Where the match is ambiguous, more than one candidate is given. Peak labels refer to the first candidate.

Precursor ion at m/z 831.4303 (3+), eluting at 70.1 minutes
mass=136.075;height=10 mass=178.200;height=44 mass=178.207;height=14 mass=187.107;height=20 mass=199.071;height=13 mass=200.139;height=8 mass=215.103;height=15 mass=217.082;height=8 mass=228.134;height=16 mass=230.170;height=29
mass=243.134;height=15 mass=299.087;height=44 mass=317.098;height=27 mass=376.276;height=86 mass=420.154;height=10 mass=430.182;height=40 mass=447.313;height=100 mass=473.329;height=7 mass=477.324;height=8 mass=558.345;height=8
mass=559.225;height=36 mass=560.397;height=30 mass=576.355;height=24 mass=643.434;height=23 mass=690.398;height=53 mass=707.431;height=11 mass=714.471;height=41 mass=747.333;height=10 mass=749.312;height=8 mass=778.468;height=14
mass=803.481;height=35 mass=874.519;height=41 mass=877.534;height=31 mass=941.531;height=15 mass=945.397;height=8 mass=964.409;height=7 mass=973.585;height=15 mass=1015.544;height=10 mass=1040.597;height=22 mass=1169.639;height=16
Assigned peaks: 376.276 [y1 +K(tmt)], 447.313 [y2 +A], 576.355 [y3 +E], 690.398 [y4 +N], 803.481 [y5 +L], 874.519 [y6 +A], 973.585 [y7 +V], 215.103 [b2 +DV], 747.333 [b7], 558.345 [y3-H2O], 945.397 [b9-H2O], 187.107 [a2], 199.071 [SE-H2O internal], 200.139 [VQ-CO internal], 217.082 [SE internal], 228.134 [VQ internal], 243.134 [EL internal], 420.154 [SM(ox)NA internal], 230.170 [tag ion]
Best candidate: DVISM(ox)NASELSEVQVALNEAK(tmt)
Est. probability: 90%
Modifications: oxidation on M5 and a TMT 6/10/11-plex tag on K21 | Calculated mass: 2491.2679 Da | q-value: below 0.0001 | Taxon: Mus musculus | Residues the ladder does not order: D1-V2, I3-A7, S8-Q14

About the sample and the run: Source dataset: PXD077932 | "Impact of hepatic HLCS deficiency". Species: Mus musculus. Experimental condition: run type: fraction series; material: liver; genotype: Hlcs floxed; time: 24 h fasted; tmt mix: eGFP-injected control and iCre-injected Hlcs liver knockout; fraction: 20. Proteolysis: trypsin. Instrument = Orbitrap Fusion Lumos; fragmentation = HCD.